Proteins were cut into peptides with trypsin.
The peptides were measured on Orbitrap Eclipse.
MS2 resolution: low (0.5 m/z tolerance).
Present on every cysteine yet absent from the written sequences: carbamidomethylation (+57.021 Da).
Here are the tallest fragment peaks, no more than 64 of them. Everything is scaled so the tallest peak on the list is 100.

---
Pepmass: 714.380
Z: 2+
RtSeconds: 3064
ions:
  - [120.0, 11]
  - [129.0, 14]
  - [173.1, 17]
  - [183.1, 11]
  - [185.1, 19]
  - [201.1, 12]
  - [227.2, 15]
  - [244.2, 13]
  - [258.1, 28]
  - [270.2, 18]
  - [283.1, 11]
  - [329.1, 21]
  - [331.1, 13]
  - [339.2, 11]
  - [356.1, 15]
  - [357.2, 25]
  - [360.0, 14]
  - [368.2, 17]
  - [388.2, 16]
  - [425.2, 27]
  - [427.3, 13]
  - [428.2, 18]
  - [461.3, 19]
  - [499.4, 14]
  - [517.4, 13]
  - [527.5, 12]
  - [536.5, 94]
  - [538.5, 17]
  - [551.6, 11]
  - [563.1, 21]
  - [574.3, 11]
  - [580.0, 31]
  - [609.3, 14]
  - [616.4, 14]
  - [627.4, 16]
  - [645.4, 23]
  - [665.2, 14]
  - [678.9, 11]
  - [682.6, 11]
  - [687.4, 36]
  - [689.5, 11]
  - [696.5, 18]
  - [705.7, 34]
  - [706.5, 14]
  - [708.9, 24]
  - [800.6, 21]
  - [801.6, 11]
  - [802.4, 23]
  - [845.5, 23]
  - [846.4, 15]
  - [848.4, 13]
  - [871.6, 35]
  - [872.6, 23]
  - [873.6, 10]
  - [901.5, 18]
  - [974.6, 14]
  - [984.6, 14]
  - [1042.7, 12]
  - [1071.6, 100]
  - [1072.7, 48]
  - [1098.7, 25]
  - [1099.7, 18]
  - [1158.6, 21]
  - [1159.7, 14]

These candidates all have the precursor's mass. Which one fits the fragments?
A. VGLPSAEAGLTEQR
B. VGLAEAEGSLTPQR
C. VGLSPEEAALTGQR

Candidate C: VGLSPEEAALTGQR. Ion matches (b and y): 5 for A, 4 for B and 13 for C.

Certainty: secure, 98%
Labelled peaks:
ion	m/z
y10	1071.6
y10++	536.5
y10 M+1	1072.7
p-H2O++	705.7
y11++	580.0
b4	357.2
y8	845.5
y6	645.4
y11	1158.6
y4	461.3
b3	270.2
y8 M+1	846.4
y9	974.6
y11 M+1	1159.7
b4-H2O	339.2
y5	574.3